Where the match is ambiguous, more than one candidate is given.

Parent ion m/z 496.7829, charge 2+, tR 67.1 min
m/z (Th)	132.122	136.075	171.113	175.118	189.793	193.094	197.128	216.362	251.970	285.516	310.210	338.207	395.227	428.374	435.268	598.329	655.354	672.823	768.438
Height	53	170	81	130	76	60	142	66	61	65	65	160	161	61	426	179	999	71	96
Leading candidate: [Gln->pyro-Glu]-QIIGYLFR
How sure: confident
Modified residues: cyclisation to pyroglutamate on the N-terminus; Elemental formula: C49H73N11O11; Mass error: +2.2 ppm; Cleavages seen: 5 of 7; Protein match: Cohesin subunit scc-3 (scc-3, Q19555); Location: 310-317; Measured neutral mass: 991.551 Da; Order not shown by the fragments: Q1-I2, L6-F7
Peak identities: immonium Y 136.075 | internal-IG 171.113 | y1 175.118 | a2 197.128 | a3 310.210 | b3 338.207 | b4 395.227 | y3 435.268 | y4 598.329 | y5 655.354 | y6 768.438

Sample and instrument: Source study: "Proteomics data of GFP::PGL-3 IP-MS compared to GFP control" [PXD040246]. Organism: Caenorhabditis elegans. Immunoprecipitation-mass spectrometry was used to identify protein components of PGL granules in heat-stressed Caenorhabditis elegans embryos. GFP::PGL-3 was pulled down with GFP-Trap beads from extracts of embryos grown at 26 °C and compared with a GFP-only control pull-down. Conditions of this sample: material: embryos; treatment: heat stress (26 °C); extract: GFP-Trap immunoprecipitation. Proteins were proteolysed with trypsin. Note that the data were acquired on Orbitrap Exploris 480 with HCD fragmentation.